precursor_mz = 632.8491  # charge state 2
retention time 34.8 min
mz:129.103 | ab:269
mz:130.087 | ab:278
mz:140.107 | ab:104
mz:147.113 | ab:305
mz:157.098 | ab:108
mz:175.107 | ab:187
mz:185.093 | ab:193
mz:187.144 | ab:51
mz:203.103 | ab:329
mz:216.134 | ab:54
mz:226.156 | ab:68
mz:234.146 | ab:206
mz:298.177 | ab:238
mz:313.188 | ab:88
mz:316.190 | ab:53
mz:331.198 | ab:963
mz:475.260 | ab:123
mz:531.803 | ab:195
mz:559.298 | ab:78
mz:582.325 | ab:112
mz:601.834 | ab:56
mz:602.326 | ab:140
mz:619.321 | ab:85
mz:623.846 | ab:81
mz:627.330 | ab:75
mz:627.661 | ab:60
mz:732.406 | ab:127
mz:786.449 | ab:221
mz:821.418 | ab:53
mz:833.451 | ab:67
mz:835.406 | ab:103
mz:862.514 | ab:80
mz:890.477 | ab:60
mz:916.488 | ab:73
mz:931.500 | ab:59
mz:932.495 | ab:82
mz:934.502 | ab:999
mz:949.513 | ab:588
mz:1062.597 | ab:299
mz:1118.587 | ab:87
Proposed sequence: TTIYK(prop)RDPSK
Conf.: 90%
Chemical formula: C56H93N15O18 | Theoretical neutral mass: 1263.6823 Da | Precursor error: +1.1 ppm | Explained intensity: 85% | Bonds covered: 8 of 9 | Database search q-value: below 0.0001 | From protein: Proliferation-associated protein 2G4 (PA2G4, Q9UQ80) | Protein positions: 244-253 | Observed mass: 1263.684 Da | Order not fixed by the main ion series: R6-D7
Assigned peaks: 129.103 = y_1-H2O, 130.087 = y_1-NH3, 147.113 = y_1, 175.107 = a_2, 185.093 = b_2-H2O, 203.103 = b_2, 216.134 = y_2-H2O, 234.146 = y_2, 298.177 = b_3-H2O, 313.188 = y_3-H2O, 316.190 = b_3, 331.198 = y_3, 475.260 = y_7(2+), 531.803 = y_8(2+), 582.325 = y_9(2+), 602.326 = y_5, 619.321 = internal YK(prop)RD, 623.846 = precursor-H2O(2+), 786.449 = y_6, 916.488 = b_7-H2O, 931.500 = y_7-H2O, 932.495 = y_7-NH3, 934.502 = b_7, 949.513 = y_7, 1062.597 = y_8, 1118.587 = b_9

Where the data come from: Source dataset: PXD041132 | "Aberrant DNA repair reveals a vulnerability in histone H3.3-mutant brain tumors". The origin of the sample is Homo sapiens. Sample details: strain: U2OS; material: cells (histone gel bands from total extract). enzyme=trypsin. The instrument in this experiment was Q Exactive HF; ions were fragmented by HCD.